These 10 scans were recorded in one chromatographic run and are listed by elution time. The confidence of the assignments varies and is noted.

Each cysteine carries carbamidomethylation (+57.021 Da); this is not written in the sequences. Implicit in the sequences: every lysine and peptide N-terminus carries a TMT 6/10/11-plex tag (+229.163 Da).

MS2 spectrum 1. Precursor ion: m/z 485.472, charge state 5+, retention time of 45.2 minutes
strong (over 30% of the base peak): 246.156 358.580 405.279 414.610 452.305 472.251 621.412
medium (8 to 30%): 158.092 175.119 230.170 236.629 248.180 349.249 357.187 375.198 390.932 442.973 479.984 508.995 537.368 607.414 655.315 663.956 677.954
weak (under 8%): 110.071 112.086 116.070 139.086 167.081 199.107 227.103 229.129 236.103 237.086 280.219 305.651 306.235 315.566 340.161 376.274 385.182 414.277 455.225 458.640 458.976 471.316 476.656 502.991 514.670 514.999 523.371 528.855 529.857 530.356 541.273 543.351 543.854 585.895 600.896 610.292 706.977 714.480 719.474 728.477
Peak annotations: 175.119 [y1 +R], 246.156 [y2 +A], 375.198 [y3 +E], 472.251 [y4 +P], 236.629 [y4 2+], 315.566 [b2 3+ +KK], 537.368 [b3 2+ +E], 358.580 [b3 3+], 585.895 [b4 2+ +P], 390.932 [b4 3+], 621.412 [b5 2+ +A], 414.610 [b5 3+], 677.954 [b6 2+ +I], 452.305 [b6 3+], 728.477 [b7 2+ +T], 514.999 [b8 3+ +S], 158.092 [y1-NH3], 229.129 [y2-NH3], 357.187 [y3-H2O], 455.225 [y4-NH3], 541.273 [y5-H3PO4], 655.315 [y6-H3PO4], 528.855 [b3-NH3 2+], 719.474 [b7-H2O 2+], 199.107 [int EP-CO], 227.103 [int EP], 112.086 [imm(R-NH3)], 230.170 [intact tag]
Best match: KKEPAITSQNS(+79.97)PEAR 0.99
Modified residues: phosphorylation on S11
Molecular formula: C93[13C]12H179N25[15N]3O34P
Bonds covered: 11 of 14
Order not fixed by the main ion series: K1-K2, Q9-S11

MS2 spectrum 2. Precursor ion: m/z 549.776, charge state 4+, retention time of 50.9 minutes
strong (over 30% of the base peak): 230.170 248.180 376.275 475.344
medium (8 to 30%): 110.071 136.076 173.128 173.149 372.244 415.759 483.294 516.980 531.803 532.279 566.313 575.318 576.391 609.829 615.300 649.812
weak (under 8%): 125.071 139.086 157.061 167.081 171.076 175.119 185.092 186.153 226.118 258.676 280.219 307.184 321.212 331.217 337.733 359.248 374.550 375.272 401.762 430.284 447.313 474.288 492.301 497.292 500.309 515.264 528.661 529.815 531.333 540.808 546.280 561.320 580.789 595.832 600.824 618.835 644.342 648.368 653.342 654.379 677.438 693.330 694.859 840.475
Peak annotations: 376.275 [y1 +K], 475.344 [y2 +V], 576.391 [y3 +T], 677.438 [y4 +T], 337.733 [b2 2+ +KS], 546.280 [b5 2+ +S(+79.97)SY], 359.248 [y1-NH3], 372.244 [b3-H3PO4 2+], 415.759 [b4-H3PO4 2+], 497.292 [b5-H3PO4 2+], 540.808 [b6-H3PO4 2+], 580.789 [b6-H2O 2+], 136.076 [imm(Y)], 230.170 [intact tag]
Best match: KSS(+79.97)SYSSSS(+79.97)TTVK 0.20; KSS(+79.97)SYSS(+79.97)SSTTVK 0.20; KSS(+79.97)SYSSS(+79.97)STTVK 0.20; KSS(+79.97)SYS(+79.97)SSSTTVK 0.20; something else 0.20
These differ only in where the modification sits.

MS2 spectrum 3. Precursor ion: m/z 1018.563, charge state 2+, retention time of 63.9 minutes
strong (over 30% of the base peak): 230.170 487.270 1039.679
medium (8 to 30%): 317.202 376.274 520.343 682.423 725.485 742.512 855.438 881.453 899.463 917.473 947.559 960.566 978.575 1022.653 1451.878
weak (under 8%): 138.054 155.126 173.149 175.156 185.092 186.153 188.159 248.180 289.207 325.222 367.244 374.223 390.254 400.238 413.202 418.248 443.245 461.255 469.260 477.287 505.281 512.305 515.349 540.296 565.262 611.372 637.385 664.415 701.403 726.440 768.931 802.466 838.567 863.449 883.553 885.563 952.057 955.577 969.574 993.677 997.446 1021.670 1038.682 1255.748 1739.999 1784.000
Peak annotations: 376.274 [y1 +K], 742.512 [y4 +PIR], 1039.679 [y7 +PSI], 520.343 [y7 2+], 1255.748 [y9 +TD], 1451.878 [y11 +PV], 726.440 [y11 2+], 317.202 [b1 +S], 418.248 [b2 +T], 997.446 [b7], 515.349 [y2-NH3], 725.485 [y4-NH3], 838.567 [y5-NH3], 1021.670 [y7-H2O], 1022.653 [y7-NH3], 400.238 [b2-H2O], 487.270 [b3-H3PO4], 899.463 [b7-H3PO4], 289.207 [a1], 390.254 [a2], 969.574 [prec-H3PO4 2+], 185.092 [int PS], 367.244 [int PIR], 413.202 [int PVTD], 664.415 [int PSIPIR], 230.170 [intact tag]
Best match: STS(+79.97)PVTDPSIPIRK 0.98
Modified residues: phosphorylation on S3
Molecular formula: C81[13C]8H153N20[15N]2O29P
Bonds covered: 7 of 13
Order not fixed by the main ion series: P4-V5, T6-D7, P8-I10, P11-R13

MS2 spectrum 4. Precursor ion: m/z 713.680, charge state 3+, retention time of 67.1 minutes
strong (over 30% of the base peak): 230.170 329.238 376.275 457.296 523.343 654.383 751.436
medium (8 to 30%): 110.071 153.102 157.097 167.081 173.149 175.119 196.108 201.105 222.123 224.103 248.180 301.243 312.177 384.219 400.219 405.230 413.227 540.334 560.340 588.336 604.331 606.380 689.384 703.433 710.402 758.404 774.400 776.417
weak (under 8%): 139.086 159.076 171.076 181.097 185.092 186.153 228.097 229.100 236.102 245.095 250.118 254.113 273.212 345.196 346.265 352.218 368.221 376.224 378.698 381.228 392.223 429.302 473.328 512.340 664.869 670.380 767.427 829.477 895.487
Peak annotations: 376.275 [y1 +K], 523.343 [y2 +F], 670.380 [y3 +M(+15.99)], 767.427 [y4 +P], 384.219 [y4 2+], 329.238 [b1 +V], 457.296 [b2 +Q], 588.336 [b3 +M], 689.384 [b4 +T], 776.417 [b5 +S], 606.380 [y3-CH4SO], 703.433 [y4-CH4SO], 352.218 [y4-CH4SO 2+], 758.404 [b5-H2O], 301.243 [a1], 429.302 [a2], 560.340 [a3], 230.170 [intact tag]
Best match: VQMTSPSSTGS(+79.97)PM(+15.99)FK 0.50; VQMTSPSS(+79.97)TGSPM(+15.99)FK 0.15; VQMTSPSST(+79.97)GSPM(+15.99)FK 0.15; VQMTSPS(+79.97)STGSPM(+15.99)FK 0.15
These differ only in where the modification sits.

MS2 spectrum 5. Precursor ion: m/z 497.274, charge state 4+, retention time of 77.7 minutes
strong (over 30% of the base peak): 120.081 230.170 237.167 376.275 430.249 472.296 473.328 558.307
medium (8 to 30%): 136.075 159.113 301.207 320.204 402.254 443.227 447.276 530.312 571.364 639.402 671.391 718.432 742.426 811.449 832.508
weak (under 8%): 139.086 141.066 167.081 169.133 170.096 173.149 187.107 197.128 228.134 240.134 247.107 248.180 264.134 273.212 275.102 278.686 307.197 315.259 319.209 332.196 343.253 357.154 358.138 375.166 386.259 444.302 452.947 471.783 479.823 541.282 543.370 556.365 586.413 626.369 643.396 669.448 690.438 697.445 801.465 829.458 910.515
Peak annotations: 376.275 [y1 +K], 473.328 [y2 +P], 237.167 [y2 2+], 586.413 [y3 +L], 301.207 [b1 +A], 430.249 [b2 +E], 558.307 [b3 +Q], 671.391 [b4 +L], 742.426 [b5 +A], 829.458 [b6 +S], 669.448 [y4-H3PO4], 832.508 [y5-H3PO4], 541.282 [b3-NH3], 811.449 [b6-H2O], 910.515 [b7-H2O], 273.212 [a1], 402.254 [a2], 530.312 [a3], 643.396 [a4], 801.465 [a6], 159.113 [int SV-CO], 187.107 [int SV], 228.134 [int VQ], 136.075 [imm(Y)], 230.170 [intact tag]
Best match: AEQLASVQYT(+79.97)LPK 0.95
Modified residues: phosphorylation on T10
Molecular formula: C81[13C]8H147N18[15N]2O28P
Bonds covered: 9 of 12
Order not fixed by the main ion series: V7-T10

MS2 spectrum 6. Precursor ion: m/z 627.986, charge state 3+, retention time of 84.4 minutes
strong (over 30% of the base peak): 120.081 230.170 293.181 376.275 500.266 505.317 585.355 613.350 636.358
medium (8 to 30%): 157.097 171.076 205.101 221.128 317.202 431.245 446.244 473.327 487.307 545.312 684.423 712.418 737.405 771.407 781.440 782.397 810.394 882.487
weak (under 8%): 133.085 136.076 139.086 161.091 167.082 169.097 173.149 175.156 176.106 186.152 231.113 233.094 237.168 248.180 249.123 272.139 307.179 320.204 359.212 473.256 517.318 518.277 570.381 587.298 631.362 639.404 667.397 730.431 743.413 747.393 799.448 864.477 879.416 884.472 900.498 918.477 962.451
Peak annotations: 376.275 [y1 +K], 505.317 [y2 +E], 636.358 [y3 +M], 737.405 [y4 +T], 884.472 [y5 +F], 317.202 [b1 +S], 431.245 [b2 +N], 810.394 [b5 +S(+79.97)LV], 487.307 [y2-H2O], 500.266 [b3-H3PO4], 613.350 [b4-H3PO4], 712.418 [b5-H3PO4], 799.448 [b6-H3PO4], 879.416 [b6-H2O], 900.498 [b7-H3PO4], 782.397 [a5], 205.101 [int TM-CO], 221.128 [int TF-CO], 231.113 [int TF-H2O], 233.094 [int TM], 249.123 [int TF], 120.081 [imm(F)], 230.170 [intact tag]
Best match: SNS(+79.97)LVSTFTMEK 0.95
Modified residues: phosphorylation on S3
Molecular formula: C73[13C]8H135N16[15N]2O28PS
Bonds covered: 8 of 11
Order not fixed by the main ion series: S3-V5, S6-T7

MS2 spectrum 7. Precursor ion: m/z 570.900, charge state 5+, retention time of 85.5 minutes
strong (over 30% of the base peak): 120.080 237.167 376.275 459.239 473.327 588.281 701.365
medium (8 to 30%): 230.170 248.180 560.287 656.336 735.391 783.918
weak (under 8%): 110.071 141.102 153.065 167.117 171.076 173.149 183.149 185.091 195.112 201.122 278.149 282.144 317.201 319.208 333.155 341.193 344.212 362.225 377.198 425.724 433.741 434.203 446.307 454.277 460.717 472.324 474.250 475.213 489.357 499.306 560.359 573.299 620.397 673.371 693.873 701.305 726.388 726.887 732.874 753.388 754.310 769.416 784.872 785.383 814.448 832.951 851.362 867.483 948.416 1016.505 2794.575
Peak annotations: 376.275 [y1 +K], 473.327 [y2 +P], 237.167 [y2 2+], 620.397 [y3 +F], 732.874 [y11 2+], 344.212 [b1 +N], 459.239 [b2 +D], 588.281 [b3 +E], 701.365 [b4 +L], 814.448 [b5 +L], 1016.505 [b7 +SD], 693.873 [b10 2+ +LTR], 735.391 [b11-H3PO4 2+], 783.918 [b12-H3PO4 2+], 560.287 [a3], 673.371 [a4], 167.117 [int PP-CO], 185.091 [int PS], 195.112 [int PP], 201.122 [int LS], 282.144 [int PPS], 120.080 [imm(F)], 230.170 [intact tag]
Best match: NDELLSDLTRT(+79.97)PPPPSSTFPK 0.98
Modified residues: phosphorylation on T11
Molecular formula: C118[13C]8H203N28[15N]2O42P
Bonds covered: 10 of 20
Order not fixed by the main ion series: S6-D7, L8-R10, T11-T18

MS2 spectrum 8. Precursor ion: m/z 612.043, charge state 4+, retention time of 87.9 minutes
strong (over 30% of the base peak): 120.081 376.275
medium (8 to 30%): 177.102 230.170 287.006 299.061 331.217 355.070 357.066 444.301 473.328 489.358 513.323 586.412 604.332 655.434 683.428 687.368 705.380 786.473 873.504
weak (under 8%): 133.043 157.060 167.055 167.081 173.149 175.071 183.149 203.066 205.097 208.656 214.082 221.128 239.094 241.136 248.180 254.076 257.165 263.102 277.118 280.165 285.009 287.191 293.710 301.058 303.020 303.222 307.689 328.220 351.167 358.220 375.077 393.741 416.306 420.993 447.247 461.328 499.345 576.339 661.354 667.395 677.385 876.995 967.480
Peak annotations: 376.275 [y1 +K], 489.358 [y2 +I], 586.412 [y3 +P], 293.710 [y3 2+], 331.217 [b1 +T], 444.301 [b2 +I], 604.332 [b3 +C], 705.380 [b4 +T], 967.480 [b6 +FD], 655.434 [y4-H3PO4], 328.220 [y4-H3PO4 2+], 786.473 [y5-H3PO4], 393.741 [y5-H3PO4 2+], 873.504 [y6-H3PO4], 687.368 [b4-H2O], 303.222 [a1], 416.306 [a2], 576.339 [a3], 677.385 [a4], 157.060 [int SS-H2O], 175.071 [int SS], 177.102 [int GF-CO], 203.066 [int DS], 205.097 [int GF], 263.102 [int FD], 277.118 [int FE], 120.081 [imm(F)], 133.043 [imm(C(cam))], 230.170 [intact tag]
Best match: TICTFDSSGFESMS(+79.97)PIK 0.99
Modified residues: phosphorylation on S14
Molecular formula: C98[13C]8H168N21[15N]2O36PS2
Bonds covered: 8 of 16
Order not fixed by the main ion series: F5-D6, S7-S14

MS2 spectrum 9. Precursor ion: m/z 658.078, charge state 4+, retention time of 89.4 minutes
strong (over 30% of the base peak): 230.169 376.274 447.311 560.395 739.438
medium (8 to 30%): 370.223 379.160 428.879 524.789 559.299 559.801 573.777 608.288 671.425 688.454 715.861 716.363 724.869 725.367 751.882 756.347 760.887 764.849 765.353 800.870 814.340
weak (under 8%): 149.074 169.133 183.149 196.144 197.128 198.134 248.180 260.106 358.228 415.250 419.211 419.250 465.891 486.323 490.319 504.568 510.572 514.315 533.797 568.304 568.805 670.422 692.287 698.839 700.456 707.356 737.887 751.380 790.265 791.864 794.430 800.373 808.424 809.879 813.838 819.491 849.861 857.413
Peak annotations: 376.274 [y1 +K], 447.311 [y2 +A], 560.395 [y3 +L], 688.454 [y4 +Q], 819.491 [y5 +M], 358.228 [b2 +GA], 415.250 [b3 +G], 514.315 [b4 +V], 670.422 [b5 +R], 419.211 [b6 2+ +S(+79.97)], 573.777 [b9 2+ +PPD], 813.838 [b13 2+], 671.425 [y4-NH3], 739.438 [b6-H3PO4], 370.223 [b6-H3PO4 2+], 524.789 [b9-H3PO4 2+], 608.288 [b10-H3PO4 2+], 764.849 [b13-H3PO4 2+], 800.373 [b14-H3PO4 2+], 486.323 [a4], 260.106 [int MQ], 230.169 [intact tag], 765.353 [b13-H3PO4 2+ isotope], 814.340 [b13 2+ isotope]
Best match: GAGVRS(+79.97)PPDS(+79.97)PTDALMQLAK 0.90; GAGVRS(+79.97)PPDSPT(+79.97)DALMQLAK 0.05
These differ only in where the modification sits.
Modified residues: phosphorylation on S6 and phosphorylation on S10
Molecular formula: C101[13C]8H185N27[15N]2O39P2S
Bonds covered: 12 of 19
Order not fixed by the main ion series: G1-A2, P7-D9, S10-D13, A14-L15

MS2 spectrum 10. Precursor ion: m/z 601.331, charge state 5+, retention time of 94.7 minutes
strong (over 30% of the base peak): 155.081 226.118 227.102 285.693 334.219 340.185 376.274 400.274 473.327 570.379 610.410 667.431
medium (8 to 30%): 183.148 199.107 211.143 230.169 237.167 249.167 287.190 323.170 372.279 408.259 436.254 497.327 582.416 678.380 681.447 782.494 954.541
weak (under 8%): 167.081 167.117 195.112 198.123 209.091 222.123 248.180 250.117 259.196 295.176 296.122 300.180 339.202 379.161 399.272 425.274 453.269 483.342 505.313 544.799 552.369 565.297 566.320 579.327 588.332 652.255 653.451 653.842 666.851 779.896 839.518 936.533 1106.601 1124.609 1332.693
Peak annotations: 376.274 [y1 +K], 473.327 [y2 +P], 237.167 [y2 2+], 570.379 [y3 +P], 285.693 [y3 2+], 667.431 [y4 +P], 334.219 [y4 2+], 287.190 [b1 +G], 400.274 [b2 +I], 497.327 [b3 +P], 610.410 [b4 +L], 681.447 [b5 +A], 782.494 [b6 +T], 839.518 [b7 +G], 954.541 [b8 +D], 552.369 [y3-H2O], 936.533 [b8-H2O], 1124.609 [b10-H3PO4], 259.196 [a1], 372.279 [a2], 582.416 [a4], 653.451 [a5], 155.081 [int PG], 167.117 [int PP-CO], 183.148 [int IP-CO], 195.112 [int PP], 199.107 [int PE-CO], 209.091 [int PE-H2O], 211.143 [int IP], 226.118 [int PGA], 227.102 [int PE], 323.170 [int PGAP], 339.202 [int LPGA], 340.185 [int PEL], 436.254 [int PGAPL], 453.269 [int PELL], 230.169 [intact tag]
Best match: GIPLATGDTS(+79.97)PEPELLPGAPLPPPK 0.80; GIPLATGDT(+79.97)SPEPELLPGAPLPPPK 0.20
These differ only in where the modification sits.

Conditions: The sample was obtained from Homo sapiens. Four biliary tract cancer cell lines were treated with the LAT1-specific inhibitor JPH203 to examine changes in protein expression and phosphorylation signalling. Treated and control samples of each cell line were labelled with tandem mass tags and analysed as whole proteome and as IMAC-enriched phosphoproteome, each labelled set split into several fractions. Sample details: strain: HuCCT1; material: biliary tract cancer cells; extract: IMAC phosphopeptide enrichment. The sample was digested using trypsin. The measurements were made on Q Exactive.